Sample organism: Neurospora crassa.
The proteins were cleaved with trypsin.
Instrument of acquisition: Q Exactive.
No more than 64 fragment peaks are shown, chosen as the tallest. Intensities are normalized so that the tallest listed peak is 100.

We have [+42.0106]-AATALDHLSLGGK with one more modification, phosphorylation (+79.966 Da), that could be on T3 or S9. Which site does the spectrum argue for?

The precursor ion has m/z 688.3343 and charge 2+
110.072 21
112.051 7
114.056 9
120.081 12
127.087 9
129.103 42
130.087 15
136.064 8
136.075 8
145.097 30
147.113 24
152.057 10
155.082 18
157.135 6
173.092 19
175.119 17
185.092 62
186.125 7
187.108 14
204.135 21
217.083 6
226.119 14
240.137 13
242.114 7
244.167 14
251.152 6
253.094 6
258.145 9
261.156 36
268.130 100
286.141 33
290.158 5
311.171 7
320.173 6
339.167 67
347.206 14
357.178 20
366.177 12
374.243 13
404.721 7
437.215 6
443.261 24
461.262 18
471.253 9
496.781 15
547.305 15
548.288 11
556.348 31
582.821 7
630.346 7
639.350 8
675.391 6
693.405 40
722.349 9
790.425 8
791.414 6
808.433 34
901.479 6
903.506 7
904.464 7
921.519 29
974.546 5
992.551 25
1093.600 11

Agreement with b3 at 286.141, b4 at 357.178 and b7 at 722.349 is found for S9 but not for T3. It is on S9, making the peptide [+42.0106]-AATALDHLS[+79.9663]LGGK.

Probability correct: 99%
Peak assignments: 147.11: y1 | 204.14: y2 | 261.16: y3 | 374.24: y4 | 114.06: b1 | 185.09: b2 | 286.14: b3 | 357.18: b4 | 722.35: b7 | 129.10: y1-H2O | 130.09: y1-NH3 | 186.13: y2-H2O | 187.11: y2-NH3 | 443.26: y5-H3PO4 | 556.35: y6-H3PO4 | 693.41: y7-H3PO4 | 347.21: y7-H3PO4++ | 808.43: y8-H3PO4 | 404.72: y8-H3PO4++ | 921.52: y9-H3PO4 | 461.26: y9-H3PO4++ | 992.55: y10-H3PO4 | 496.78: y10-H3PO4++ | 1093.60: y11-H3PO4 | 547.31: y11-H3PO4++ | 582.82: y12-H3PO4++ | 268.13: b3-H2O | 339.17: b4-H2O | 904.46: b9-H3PO4 | 258.15: a3 | 639.35: precursor-H3PO4++ | 145.10: int AT-CO | 155.08: int AT-H2O | 173.09: int AT | 251.15: int HL | 253.09: int DH | 366.18: int LDH | 437.22: int ALDH | 110.07: imm(H)